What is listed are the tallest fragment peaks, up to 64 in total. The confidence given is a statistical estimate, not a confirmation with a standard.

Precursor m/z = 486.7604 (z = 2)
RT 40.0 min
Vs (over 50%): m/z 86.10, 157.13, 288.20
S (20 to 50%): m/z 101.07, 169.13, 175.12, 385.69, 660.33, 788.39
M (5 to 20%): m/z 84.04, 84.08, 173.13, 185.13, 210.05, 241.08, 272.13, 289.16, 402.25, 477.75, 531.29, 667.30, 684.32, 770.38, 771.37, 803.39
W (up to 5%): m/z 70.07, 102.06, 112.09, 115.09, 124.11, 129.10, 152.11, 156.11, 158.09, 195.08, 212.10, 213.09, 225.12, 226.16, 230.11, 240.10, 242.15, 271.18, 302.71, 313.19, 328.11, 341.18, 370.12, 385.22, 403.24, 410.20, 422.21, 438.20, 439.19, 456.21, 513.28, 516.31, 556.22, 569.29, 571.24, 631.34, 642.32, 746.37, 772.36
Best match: ALQEELNR
Match confidence: 99%
Modified residues: none
Formula: C40H69N13O15
Monoisotopic mass: 971.5036 Da
Bonds covered: 6 of 7
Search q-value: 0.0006
Measured neutral mass: 971.506 Da
Residues whose order the peaks leave open: A1-L2
Peak assignments: {"157.13": "a2", "86.10": "immonium L/I", "385.69": "y6-18^2", "175.12": "y1", "660.33": "y5", "101.07": "immonium Q", "788.39": "y6", "771.37": "y6-17", "185.13": "b2", "289.16": "y2", "531.29": "y4", "402.25": "y3", "84.04": "immonium E-18", "477.75": "precursor-18^2", "770.38": "y6-18", "272.13": "y2-17", "158.09": "y1-17", "102.06": "immonium E", "112.09": "immonium R-17", "513.28": "y4-18", "242.15": "int LQ", "385.22": "y3-17", "313.19": "b3", "642.32": "y5-18"}

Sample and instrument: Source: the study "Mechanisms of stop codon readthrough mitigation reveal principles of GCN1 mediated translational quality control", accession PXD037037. The study's record names Caenorhabditis elegans and Homo sapiens. Protein cleavage by trypsin. The instrument was Q Exactive HF, and the fragmentation method was HCD.